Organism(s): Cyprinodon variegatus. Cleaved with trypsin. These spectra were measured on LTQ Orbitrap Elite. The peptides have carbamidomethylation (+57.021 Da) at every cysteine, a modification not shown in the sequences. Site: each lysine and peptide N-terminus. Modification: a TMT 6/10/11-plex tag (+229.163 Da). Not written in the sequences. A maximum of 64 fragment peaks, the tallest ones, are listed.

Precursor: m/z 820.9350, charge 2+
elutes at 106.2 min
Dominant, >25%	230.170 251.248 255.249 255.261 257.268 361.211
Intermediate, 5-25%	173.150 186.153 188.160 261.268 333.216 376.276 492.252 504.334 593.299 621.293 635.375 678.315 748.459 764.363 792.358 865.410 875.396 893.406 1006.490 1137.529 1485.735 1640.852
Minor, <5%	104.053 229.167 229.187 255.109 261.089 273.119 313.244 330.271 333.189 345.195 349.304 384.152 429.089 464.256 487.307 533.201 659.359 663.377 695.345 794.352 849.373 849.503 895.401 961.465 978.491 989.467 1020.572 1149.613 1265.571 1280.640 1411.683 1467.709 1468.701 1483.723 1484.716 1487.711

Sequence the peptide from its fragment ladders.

The precursor appears at m/z 820.9350 with charge 2+; its neutral mass is 1639.855 Da.

From a start of water plus a proton (19.018), the y ions read from the C-terminal end:
y1 376.276: +357.258 = K(+229.16)
y2 504.334: +128.058 = Q
y3 635.375: +131.041 = M
y4 748.459: +113.084 = L/I
y5 849.503: +101.044 = T
y7 1020.572: +171.069 = a gap that fits G + N (order open)
y8 1149.613: +129.041 = E
Last y -> MH+ (whole peptide): 491.25 = a gap that fits D + F, or M + M, after taking off the terminal +229.16 (order open)

With a proton (1.007) as the starting point, the b ladder from the N-terminus reads:
b1 361.211: +360.204 = M with the terminal +229.16
b2 492.252: +131.041 = M
b3 621.293: +129.041 = E
b4 678.315: +57.022 = G
b5 792.358: +114.043 = N
b6 893.406: +101.048 = T
b7 1006.490: +113.084 = L/I
b8 1137.529: +131.039 = M
Step from the final b ion to the whole peptide (MH+ - H2O): 485.32 = a gap that fits K(+229.16) + Q (order open)

Sequence matched: MMEGNTLMQK (theoretical mass 1639.850 Da). Caveat: nothing in these steps tells L from I.

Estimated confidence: 0.99
Fragment assignments: [(376.28, "y1 +K"), (504.33, "y2 +Q"), (635.38, "y3 +M"), (748.46, "y4 +L"), (849.50, "y5 +T"), (1020.57, "y7 +GN"), (1149.61, "y8 +E"), (361.21, "b1 +M"), (492.25, "b2 +M"), (621.29, "b3 +E"), (678.32, "b4 +G"), (792.36, "b5 +N"), (893.41, "b6 +T"), (1006.49, "b7 +L"), (1137.53, "b8 +M"), (487.31, "y2-NH3"), (875.40, "b6-H2O"), (989.47, "b7-NH3"), (333.22, "a1"), (464.26, "a2"), (593.30, "a3"), (764.36, "a5"), (865.41, "a6"), (978.49, "a7"), (1640.85, "prec"), (255.11, "GNT-H2O internal"), (273.12, "GNT internal"), (104.05, "immonium M"), (230.17, "tag ion")]